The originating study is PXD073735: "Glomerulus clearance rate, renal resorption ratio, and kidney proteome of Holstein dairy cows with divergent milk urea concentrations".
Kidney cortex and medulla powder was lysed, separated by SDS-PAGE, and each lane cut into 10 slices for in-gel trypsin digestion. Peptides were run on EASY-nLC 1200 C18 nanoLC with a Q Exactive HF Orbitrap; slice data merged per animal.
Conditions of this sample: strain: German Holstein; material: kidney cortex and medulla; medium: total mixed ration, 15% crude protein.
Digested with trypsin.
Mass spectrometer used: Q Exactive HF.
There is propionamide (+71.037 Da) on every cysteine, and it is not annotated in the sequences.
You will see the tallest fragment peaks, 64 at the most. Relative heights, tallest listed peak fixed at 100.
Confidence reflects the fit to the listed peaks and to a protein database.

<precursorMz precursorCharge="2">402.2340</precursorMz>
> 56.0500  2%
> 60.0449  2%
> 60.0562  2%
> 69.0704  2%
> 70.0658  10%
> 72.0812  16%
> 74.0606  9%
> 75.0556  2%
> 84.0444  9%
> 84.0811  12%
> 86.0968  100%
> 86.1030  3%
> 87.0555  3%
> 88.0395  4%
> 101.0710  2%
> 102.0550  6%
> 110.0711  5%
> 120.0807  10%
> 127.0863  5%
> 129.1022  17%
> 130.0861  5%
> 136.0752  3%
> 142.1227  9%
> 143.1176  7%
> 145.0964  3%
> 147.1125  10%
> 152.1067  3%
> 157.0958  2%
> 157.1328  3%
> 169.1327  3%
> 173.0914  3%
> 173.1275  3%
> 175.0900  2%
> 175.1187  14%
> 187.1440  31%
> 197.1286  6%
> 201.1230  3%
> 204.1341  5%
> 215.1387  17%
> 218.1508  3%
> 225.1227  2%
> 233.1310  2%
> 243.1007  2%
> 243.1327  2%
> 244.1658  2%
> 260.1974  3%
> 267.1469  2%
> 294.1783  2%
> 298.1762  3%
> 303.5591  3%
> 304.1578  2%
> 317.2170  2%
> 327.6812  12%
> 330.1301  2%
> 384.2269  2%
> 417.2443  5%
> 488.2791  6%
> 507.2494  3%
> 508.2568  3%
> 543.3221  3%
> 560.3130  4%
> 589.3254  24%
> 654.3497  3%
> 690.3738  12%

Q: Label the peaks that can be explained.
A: 175.12: y1 +R | 304.16: y2 +E | 417.24: y3 +L | 488.28: y4 +A | 589.33: y5 +T | 690.37: y6 +T | 215.14: b2 +LT | 197.13: b2-H2O | 298.18: b3-H2O | 187.14: a2 | 145.10: int TA-CO | 173.09: int TA | 225.12: int LE-H2O | 243.13: int LE | 74.06: Imm-T | 84.04: Imm-E-H2O | 86.10: Imm-L/I | 102.06: Imm-E

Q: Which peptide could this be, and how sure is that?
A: LTTALER - fairly high, 85% / ITTALER - very low, 15%

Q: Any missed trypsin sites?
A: It has none.

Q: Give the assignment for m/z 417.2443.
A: You are looking at y3 at m/z 417.2443, which corresponds to the last 3 residues (LER), charge 1+.

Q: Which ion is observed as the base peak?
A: The ion Imm-L/I gives the peak at m/z 86.0968; it corresponds to the immonium ion of leucine or isoleucine.